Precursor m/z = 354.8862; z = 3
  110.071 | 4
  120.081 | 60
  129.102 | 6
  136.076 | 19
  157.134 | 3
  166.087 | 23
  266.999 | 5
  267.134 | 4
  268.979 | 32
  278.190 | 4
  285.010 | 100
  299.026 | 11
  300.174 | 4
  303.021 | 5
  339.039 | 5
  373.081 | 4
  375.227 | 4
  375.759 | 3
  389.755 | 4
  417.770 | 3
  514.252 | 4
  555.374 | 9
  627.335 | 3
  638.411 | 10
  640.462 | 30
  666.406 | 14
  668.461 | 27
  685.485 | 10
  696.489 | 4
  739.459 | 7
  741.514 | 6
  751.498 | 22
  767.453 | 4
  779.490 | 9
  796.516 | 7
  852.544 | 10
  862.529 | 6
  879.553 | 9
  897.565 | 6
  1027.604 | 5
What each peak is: 166.087 [y1 +F], 267.134 [y2 +T], 555.374 [b5], 278.190 [b5^2+], 668.461 [b6 +I], 796.516 [b7 +Q], 897.565 [b8 +T], 779.490 [b7-NH3], 389.755 [b7-H2O^2+], 879.553 [b8-H2O], 640.462 [a6], 120.081 [F immonium]
What it could be: {"RKKAAIQTF": "99%"}
Theoretical neutral mass: 1061.6346 Da | Explained intensity: 38% | Protein: U5 small nuclear ribonucleoprotein 40 kDa protein (SNRNP40, Q96DI7) | Precursor neutral mass: 1061.637 Da | Residues whose order the peaks leave open: R1-A5

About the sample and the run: Source species: Homo sapiens. Experimental condition: material: primary tumor tissue (colon); clinical group: colorectal adenocarcinoma; extract: HLA class I peptides (W6/32 immunoprecipitation). The experiment did not involve protease digestion of the sample. Run on Orbitrap Ascend.